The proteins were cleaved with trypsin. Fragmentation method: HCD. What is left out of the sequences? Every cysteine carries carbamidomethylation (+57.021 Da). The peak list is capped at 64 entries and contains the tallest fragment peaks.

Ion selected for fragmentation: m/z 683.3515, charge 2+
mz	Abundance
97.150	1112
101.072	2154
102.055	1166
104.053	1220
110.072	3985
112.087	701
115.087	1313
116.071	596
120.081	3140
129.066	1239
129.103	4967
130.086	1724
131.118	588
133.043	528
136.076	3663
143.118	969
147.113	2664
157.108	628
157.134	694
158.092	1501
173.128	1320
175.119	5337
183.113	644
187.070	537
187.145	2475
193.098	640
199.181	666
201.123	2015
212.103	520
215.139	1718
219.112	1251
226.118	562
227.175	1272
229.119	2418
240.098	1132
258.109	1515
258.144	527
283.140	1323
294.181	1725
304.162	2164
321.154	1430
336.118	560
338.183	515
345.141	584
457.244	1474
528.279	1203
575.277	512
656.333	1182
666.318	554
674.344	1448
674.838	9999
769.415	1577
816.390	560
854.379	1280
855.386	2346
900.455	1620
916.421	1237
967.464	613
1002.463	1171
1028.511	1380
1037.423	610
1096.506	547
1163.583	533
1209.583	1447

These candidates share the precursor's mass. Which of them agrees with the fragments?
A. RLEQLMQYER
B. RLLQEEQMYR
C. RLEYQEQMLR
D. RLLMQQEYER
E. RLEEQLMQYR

Candidate E. b and y ions that find a matching peak: 5 for A, 6 for B, 4 for C, 4 for D and 10 for E.

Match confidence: 99%
Annotation: 175.12 -> y_1, 338.18 -> y_2, 967.46 -> y_7, 1096.51 -> y_8, 1209.58 -> y_9, 528.28 -> b_4, 656.33 -> b_5, 769.42 -> b_6, 900.46 -> b_7, 1028.51 -> b_8, 157.11 -> y_1-H2O, 158.09 -> y_1-NH3, 321.15 -> y_2-NH3, 674.34 -> prec-H2O 2+, 674.84 -> prec-NH3 2+, 101.07 -> immonium Q, 102.06 -> immonium E, 104.05 -> immonium M, 112.09 -> immonium R-NH3, 136.08 -> immonium Y